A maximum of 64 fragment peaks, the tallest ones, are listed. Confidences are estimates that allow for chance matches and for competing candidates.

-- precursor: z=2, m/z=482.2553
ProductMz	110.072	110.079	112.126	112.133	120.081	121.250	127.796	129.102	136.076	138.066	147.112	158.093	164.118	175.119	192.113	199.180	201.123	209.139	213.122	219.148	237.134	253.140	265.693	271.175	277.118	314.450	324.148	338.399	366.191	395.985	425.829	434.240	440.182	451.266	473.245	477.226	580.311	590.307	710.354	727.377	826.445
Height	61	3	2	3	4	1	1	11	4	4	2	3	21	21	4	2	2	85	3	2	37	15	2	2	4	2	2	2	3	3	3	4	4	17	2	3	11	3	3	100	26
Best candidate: HVFEYIR
Estimated probability: 99%
PTMs: none
Formula: C46H66N12O11
Calculated monoisotopic mass: 962.4974 Da
Backbone bonds with an ion: 5 of 6
Protein: Ras suppressor protein 1 (RSU1, Q15404)
Location: 232-238
Stretches of unproven order: Y5-I6
Fragment annotation:
immonium H: 110.072
immonium F: 120.081
immonium Y: 136.076
y1-NH3: 158.093
y1: 175.119
a2: 209.139
b2: 237.134
y2-NH3: 271.175
FE internal: 277.118
b3-H2O: 366.191
y3-NH3: 434.240
FEY internal: 440.182
y3: 451.266
y4: 580.311
y5-NH3: 710.354
y5: 727.377
y6: 826.445

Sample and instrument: Source species: Homo sapiens. MS2 fragmentation method: HCD.